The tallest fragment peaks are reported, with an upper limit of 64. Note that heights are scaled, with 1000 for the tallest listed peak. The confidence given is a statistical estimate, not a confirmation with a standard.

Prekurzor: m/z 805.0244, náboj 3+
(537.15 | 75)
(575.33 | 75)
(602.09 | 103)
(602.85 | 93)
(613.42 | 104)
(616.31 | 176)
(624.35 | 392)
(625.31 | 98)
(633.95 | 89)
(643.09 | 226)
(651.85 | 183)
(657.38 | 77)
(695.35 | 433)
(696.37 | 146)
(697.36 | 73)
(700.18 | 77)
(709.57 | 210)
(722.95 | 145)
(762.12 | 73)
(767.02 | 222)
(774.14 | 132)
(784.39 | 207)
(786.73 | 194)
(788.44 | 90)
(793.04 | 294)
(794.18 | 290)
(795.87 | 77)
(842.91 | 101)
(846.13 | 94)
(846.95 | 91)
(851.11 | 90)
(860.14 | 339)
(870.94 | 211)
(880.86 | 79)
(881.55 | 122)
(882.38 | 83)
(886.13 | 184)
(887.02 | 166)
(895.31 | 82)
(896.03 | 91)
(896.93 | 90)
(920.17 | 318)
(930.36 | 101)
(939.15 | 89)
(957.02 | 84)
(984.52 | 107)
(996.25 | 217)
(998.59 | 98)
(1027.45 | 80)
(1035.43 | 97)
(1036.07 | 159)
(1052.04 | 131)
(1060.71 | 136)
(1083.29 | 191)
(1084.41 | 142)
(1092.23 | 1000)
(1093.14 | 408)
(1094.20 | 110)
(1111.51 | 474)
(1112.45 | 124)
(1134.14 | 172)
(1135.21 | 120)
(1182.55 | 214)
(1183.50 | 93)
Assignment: TENTEVEKNWADDWASNEFK, almost certain, 99%
Elemental formula: C105H149N27O39 | Monoisotopic mass: 2412.0506 Da | Mass error: +0.3 ppm | Matched intensity: 51% | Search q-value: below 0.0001 | Precursor neutral mass: 2412.051 Da
Peak labels: y4 (537.15), y5 (624.35), y6 (695.35), y7 (881.55), y9 (1111.51), y10 (1182.55), y15^2 (920.17), y16^2 (984.52), y18^2 (1092.23), b5 (575.33), b10^2 (616.31), b11^2 (651.85), b12^2 (709.57), b13^2 (767.02), b14^2 (860.14), b16^2 (939.15), b17^2 (996.25), b18^2 (1060.71), b19^2 (1134.14), b6-NH3 (657.38), y5 M+1 (625.31), y6 M+1 (696.37), y7 M+1 (882.38), y9 M+1 (1112.45), y10 M+1 (1183.50)

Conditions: The study's record names Bathymodiolus thermophilus and Bathymodiolus azoricus. Conditions of this sample: material: gill tissue. Proteolysis: trypsin. Fragment tolerance: 0.5 m/z.